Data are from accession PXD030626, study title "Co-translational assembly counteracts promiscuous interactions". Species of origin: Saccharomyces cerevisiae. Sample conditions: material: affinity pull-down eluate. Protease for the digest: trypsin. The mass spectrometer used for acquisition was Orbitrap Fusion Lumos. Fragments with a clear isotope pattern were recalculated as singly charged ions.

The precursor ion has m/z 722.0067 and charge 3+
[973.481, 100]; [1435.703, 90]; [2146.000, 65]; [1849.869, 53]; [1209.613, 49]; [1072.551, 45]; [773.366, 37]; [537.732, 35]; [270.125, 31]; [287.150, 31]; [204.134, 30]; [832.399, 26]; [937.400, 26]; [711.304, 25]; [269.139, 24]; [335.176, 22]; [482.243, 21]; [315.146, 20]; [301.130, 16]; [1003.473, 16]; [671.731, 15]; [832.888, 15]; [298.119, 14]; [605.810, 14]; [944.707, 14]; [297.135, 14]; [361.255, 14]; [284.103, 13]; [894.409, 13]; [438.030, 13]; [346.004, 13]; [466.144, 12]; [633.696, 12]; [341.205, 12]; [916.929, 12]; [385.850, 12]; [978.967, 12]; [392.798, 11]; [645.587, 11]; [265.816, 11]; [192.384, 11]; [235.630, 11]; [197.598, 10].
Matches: {"QWWNNPEHVSLYQFMGK": "almost certain, 99%"}
Monoisotopic mass: 2162.9996 Da
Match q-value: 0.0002
Species: Saccharomyces cerevisiae
Observed mass: 2162.998 Da
Residues whose order the peaks leave open: Q1-W2, P6-E7, S10-L11, Y12-Q13, G16-K17
Labelled peaks: {"y2 +GK": 204.134, "y3 +M": 335.176, "y4 +F": 482.243, "y6 +YQ": 773.366, "y8 +SL": 973.481, "y9 +V": 1072.551, "y10 +H": 1209.613, "y12 +PE": 1435.703, "y14^2+ +NN": 832.399, "y15 +W": 1849.869, "b2 +QW": 315.146, "y15-17^2+": 916.929, "b2-18": 297.135, "b2-17": 298.119, "b5-18": 711.304, "b7-18": 937.400, "b8-18^2+": 537.732, "b13-18^2+": 832.888, "a2": 287.150, "internal-WN": 301.130}